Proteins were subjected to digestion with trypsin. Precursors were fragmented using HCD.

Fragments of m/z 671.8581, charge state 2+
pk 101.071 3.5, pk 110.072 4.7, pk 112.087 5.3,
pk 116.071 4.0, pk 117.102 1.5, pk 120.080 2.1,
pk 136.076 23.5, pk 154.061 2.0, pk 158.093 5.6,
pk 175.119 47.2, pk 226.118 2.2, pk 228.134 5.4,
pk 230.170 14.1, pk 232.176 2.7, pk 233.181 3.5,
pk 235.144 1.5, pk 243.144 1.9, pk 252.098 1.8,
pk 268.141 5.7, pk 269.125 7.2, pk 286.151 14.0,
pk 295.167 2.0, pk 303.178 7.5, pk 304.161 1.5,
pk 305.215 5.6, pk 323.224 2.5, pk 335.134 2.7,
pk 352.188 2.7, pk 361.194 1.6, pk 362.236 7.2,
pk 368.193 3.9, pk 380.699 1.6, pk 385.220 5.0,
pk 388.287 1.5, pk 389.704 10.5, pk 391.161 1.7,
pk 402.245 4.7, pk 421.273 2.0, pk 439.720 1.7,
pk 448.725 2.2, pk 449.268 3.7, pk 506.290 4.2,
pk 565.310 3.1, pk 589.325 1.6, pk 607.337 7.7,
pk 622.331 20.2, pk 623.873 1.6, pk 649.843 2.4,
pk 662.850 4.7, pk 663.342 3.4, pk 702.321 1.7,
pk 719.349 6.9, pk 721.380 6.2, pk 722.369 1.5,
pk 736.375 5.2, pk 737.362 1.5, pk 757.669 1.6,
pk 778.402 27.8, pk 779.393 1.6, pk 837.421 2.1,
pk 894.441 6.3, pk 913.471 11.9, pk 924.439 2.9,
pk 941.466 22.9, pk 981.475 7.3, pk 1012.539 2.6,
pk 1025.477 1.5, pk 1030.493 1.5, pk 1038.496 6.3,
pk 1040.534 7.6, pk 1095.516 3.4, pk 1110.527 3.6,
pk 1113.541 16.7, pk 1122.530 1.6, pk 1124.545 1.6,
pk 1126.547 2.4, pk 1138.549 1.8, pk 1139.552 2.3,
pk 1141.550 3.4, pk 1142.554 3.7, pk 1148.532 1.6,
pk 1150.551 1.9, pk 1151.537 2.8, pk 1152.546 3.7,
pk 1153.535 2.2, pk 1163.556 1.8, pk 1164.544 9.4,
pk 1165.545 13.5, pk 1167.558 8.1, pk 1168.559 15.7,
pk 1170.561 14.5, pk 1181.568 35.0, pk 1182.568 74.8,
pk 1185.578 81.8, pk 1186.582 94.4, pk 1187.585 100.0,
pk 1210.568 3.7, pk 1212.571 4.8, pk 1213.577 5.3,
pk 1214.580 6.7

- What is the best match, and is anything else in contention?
  - (tmtpro)-GSGTNGYVQR - confident, 99%

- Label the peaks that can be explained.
  imm Q 101.071; imm R-NH3 112.087; imm Y 136.076; y(1)-NH3 158.093; y(1) 175.119; y(2)-NH3 286.151; y(2) 303.178; tag ion 305.215; internal NGY 335.134; b(1) 362.236; y(3)-NH3 385.220; y(3) 402.245; a(2) 421.273; b(2) 449.268; b(3) 506.290; y(4) 565.310; b(4)-H2O 589.325; b(4) 607.337; y(5) 622.331; p-H2O++ 662.850; p-NH3++ 663.342; y(6)-NH3 719.349; b(5) 721.380; y(6) 736.375; b(6) 778.402; y(7) 837.421; y(8) 894.441; a(7) 913.471; b(7)-NH3 924.439; b(7) 941.466; y(9) 981.475; a(8) 1012.539; b(8) 1040.534

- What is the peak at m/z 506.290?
  The signal at m/z 506.290 is annotated b(3): the first 3 residues (GSG), charge 1+.

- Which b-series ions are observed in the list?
  b1, b2, b3, b4, b5, b6, b7 and b8.